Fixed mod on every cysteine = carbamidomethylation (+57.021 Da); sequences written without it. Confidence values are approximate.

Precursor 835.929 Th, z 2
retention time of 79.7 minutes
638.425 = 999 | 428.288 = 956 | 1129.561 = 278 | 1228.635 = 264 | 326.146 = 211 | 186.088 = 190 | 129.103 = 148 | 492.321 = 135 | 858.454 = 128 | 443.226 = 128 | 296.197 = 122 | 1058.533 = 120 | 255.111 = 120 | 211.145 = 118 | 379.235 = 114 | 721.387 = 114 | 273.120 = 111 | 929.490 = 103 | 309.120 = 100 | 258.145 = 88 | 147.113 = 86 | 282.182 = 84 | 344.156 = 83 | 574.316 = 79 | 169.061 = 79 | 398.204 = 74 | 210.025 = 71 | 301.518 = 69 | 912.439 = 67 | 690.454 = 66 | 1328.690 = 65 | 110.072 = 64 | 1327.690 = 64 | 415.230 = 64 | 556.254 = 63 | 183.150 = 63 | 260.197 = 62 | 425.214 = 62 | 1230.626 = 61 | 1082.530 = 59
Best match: GQSAVVAEAHFLENAK
Assignment confidence: confident, 99%
Mods: none
Molecular formula: C73H115N21O24
Calculated monoisotopic mass: 1669.8424 Da
Explained intensity: 45%
Backbone bonds with an ion: 11 of 15
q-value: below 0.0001
Observed mass: 1669.843 Da
Residues whose order the peaks leave open: G1-Q2, L12-A15
Explained peaks:
- 1129.56: y10
- 1228.64: y11
- 326.15: b4-H2O
- 186.09: b2
- 129.10: y1-H2O
- 858.45: y7
- 443.23: b5
- 1058.53: y9
- 255.11: b3-H2O
- 721.39: y6
- 273.12: b3
- 929.49: y8
- 258.15: internal SAV
- 147.11: y1
- 344.16: b4
- 574.32: y5
- 169.06: b2-NH3
- 1328.69: y12 13C
- 110.07: Imm-H
- 1327.69: y12
- 415.23: a5
- 425.21: b5-H2O

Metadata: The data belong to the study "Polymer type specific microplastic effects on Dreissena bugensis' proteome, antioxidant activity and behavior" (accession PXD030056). Derived from Dreissena rostriformis bugensis. The peptides result from digestion with trypsin. Spectra from Q Exactive HF-X.